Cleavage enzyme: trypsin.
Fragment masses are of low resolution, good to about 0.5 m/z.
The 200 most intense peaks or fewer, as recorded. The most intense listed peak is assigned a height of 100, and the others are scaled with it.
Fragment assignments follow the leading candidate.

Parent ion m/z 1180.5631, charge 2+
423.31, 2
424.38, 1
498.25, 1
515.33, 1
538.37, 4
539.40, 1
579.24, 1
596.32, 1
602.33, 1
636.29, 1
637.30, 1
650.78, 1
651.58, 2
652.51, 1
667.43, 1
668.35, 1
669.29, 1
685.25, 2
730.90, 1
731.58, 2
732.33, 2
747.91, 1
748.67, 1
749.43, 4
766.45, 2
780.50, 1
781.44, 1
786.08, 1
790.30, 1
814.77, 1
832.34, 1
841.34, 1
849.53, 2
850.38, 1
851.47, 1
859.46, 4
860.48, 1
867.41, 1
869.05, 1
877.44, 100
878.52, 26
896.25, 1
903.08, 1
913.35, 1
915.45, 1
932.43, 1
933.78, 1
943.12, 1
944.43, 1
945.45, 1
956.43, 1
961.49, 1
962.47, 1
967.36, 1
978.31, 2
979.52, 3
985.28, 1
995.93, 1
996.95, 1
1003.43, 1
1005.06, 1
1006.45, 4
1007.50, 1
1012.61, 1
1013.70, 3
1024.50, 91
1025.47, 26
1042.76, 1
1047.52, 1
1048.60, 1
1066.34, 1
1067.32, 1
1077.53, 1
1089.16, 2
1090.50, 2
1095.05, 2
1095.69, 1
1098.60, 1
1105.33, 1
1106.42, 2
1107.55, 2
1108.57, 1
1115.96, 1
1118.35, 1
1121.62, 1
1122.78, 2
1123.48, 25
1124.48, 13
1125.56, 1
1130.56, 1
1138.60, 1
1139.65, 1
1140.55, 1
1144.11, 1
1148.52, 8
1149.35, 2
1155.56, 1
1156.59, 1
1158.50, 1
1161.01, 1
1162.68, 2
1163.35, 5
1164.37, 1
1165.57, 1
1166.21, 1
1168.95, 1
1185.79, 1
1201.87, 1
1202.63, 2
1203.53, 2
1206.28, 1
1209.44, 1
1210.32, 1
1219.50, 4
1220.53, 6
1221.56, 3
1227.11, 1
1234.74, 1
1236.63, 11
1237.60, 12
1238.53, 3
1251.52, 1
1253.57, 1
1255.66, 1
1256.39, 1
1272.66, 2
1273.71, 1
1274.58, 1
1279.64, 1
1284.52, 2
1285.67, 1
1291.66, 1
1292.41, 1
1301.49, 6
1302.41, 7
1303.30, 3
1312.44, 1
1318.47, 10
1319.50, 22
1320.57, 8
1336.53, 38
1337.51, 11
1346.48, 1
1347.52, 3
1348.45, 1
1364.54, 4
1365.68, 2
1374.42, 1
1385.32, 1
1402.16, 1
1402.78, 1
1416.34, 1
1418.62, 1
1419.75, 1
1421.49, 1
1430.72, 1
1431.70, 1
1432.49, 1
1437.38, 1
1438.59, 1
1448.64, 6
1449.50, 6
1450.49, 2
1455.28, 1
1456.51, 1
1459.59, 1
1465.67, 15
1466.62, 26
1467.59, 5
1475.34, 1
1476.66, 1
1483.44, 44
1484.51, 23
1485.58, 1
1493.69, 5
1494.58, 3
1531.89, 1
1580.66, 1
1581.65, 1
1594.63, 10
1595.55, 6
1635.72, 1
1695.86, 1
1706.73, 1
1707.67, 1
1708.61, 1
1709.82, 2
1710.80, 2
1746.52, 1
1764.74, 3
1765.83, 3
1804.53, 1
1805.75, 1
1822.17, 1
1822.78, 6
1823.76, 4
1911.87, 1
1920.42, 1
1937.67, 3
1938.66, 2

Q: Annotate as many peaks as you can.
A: [(538.37, "y4"), (877.44, "y7 +PEI"), (1024.50, "y8 +F"), (1123.48, "y9 +V"), (1236.63, "y10 +I"), (1364.54, "y11 +Q"), (1493.69, "y12 +E"), (1594.63, "y13 +T"), (1764.74, "y15 +GL"), (1013.70, "y17++ +NM(ox)"), (1237.60, "b11"), (1336.53, "b12 +V"), (1483.44, "b13 +F"), (1822.78, "b16 +PEI"), (859.46, "y7-H2O"), (1006.45, "y8-H2O"), (1347.52, "y11-NH3"), (749.43, "b7-NH3"), (849.53, "b8-H2O"), (979.52, "b9-NH3"), (1107.55, "b10-NH3"), (1220.53, "b11-NH3"), (1318.47, "b12-H2O"), (1319.50, "b12-NH3"), (1465.67, "b13-H2O"), (1466.62, "b13-NH3"), (539.40, "y4 isotope"), (860.48, "y7-H2O isotope"), (878.52, "y7 isotope"), (1007.50, "y8-H2O isotope"), (1025.47, "y8 isotope"), (1108.57, "b10-NH3 isotope"), (1221.56, "b11-NH3 isotope"), (1238.53, "b11 isotope"), (1320.57, "b12-NH3 isotope"), (1337.51, "b12 isotope"), (1348.45, "y11-NH3 isotope"), (1365.68, "y11 isotope"), (1467.59, "b13-NH3 isotope"), (1484.51, "b13 isotope"), (1494.58, "y12 isotope"), (1595.55, "y13 isotope"), (1765.83, "y15 isotope"), (1823.76, "b16 isotope")]

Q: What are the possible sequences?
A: GNYNM(ox)GLTEQIVFPEIDFEK 0.99

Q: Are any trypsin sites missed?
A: No, none.

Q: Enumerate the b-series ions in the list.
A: b11, b12, b13 and b16.

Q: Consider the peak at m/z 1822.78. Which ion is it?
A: The ion b16 accounts for m/z 1822.78: the first 16 residues (GNYNMGLTEQIVFPEI), charge 1+.

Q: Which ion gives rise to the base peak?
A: The annotation at m/z 877.44 is y7, which stands for the last 7 residues (PEIDFEK), charge 1+.